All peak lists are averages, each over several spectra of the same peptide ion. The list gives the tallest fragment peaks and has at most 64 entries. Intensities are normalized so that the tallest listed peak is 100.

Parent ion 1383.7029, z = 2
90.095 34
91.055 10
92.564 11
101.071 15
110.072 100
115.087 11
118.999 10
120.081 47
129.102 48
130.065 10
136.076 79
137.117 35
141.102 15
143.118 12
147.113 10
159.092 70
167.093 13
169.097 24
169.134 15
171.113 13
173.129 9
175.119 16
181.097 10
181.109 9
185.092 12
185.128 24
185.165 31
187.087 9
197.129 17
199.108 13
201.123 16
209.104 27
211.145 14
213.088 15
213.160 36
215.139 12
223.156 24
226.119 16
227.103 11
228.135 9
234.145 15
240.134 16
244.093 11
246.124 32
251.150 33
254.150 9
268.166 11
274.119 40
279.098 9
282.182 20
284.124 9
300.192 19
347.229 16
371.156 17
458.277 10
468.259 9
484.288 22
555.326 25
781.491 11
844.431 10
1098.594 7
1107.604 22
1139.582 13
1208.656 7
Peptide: LVSWYDN(deam)ETGYSNKVLDLIAHISK
Probability: 45%
Alternative assignments: LVSWYDNETGYSN(deam)KVLDLIAHISK [45%]
Same sequence; the site is what is uncertain.
Assigned peaks (first sequence): immonium H = 110.072, y1-H2O = 129.102, immonium Y = 136.076, y1 = 147.113, immonium W = 159.092, a2 = 185.165, b2 = 213.160, y2 = 234.145, b3-H2O = 282.182, b3 = 300.192, y3 = 347.229, b4-H2O = 468.259, y4 = 484.288, y5 = 555.326, y7 = 781.491

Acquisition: Sample organism: Escherichia coli. MS2 fragmentation method: HCD.